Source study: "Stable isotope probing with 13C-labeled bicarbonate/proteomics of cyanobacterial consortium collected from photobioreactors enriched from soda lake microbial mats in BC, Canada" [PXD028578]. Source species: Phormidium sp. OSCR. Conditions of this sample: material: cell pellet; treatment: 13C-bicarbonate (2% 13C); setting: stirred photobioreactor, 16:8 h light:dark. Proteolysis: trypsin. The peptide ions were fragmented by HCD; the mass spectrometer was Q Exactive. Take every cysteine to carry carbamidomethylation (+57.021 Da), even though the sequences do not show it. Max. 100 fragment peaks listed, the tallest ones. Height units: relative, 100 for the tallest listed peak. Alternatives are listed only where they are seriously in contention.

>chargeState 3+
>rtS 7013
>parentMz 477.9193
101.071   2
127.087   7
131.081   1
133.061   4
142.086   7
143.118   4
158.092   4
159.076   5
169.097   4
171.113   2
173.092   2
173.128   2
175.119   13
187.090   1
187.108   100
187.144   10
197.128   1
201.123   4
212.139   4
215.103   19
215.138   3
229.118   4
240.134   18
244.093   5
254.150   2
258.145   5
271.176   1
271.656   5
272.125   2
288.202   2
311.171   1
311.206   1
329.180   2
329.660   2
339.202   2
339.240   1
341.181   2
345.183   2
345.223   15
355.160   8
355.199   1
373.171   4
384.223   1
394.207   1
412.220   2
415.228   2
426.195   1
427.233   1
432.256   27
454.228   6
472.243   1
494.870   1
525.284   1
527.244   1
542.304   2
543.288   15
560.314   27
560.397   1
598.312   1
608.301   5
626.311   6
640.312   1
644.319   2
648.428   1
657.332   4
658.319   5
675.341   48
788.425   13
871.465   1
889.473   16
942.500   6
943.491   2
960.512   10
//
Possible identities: no confident match
Measured neutral mass: 1430.736 Da